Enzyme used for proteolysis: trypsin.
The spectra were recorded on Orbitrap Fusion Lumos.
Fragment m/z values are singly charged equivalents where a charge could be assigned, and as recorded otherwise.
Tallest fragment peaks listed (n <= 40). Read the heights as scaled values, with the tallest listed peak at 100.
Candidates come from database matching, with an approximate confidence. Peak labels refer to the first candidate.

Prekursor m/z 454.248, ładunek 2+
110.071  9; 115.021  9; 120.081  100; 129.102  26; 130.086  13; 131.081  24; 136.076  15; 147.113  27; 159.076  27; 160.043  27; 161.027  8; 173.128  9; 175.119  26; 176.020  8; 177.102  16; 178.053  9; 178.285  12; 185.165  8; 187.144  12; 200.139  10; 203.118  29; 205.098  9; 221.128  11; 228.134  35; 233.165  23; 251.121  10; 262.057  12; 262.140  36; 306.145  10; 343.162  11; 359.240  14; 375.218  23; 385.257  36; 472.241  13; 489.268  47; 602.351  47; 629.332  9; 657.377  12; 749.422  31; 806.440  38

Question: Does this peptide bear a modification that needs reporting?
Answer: None.

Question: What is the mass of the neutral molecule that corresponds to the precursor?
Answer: First m/z − 1.00728, then × 2: 906.481 Da.

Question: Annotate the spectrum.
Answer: 120.081: imm. F, 129.102: y1-H2O, 130.086: y1-NH3, 131.081: a2, 147.113: y1, 159.076: b2, 177.102: int GF-CO, 200.139: int IN-CO, 205.098: int GF, 228.134: int IN, 262.140: y2, 306.145: b3, 343.162: int NLD, 472.241: y4-NH3, 489.268: y4, 602.351: y5, 629.332: b6-NH3, 749.422: y6, 806.440: y7

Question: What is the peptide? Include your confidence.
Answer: TGFINLDK
How sure: 99%
Other contenders: none

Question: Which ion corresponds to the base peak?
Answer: Identity of m/z 120.081: imm. F - the immonium ion of phenylalanine.

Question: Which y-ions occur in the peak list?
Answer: y1, y2, y4, y5, y6 and y7.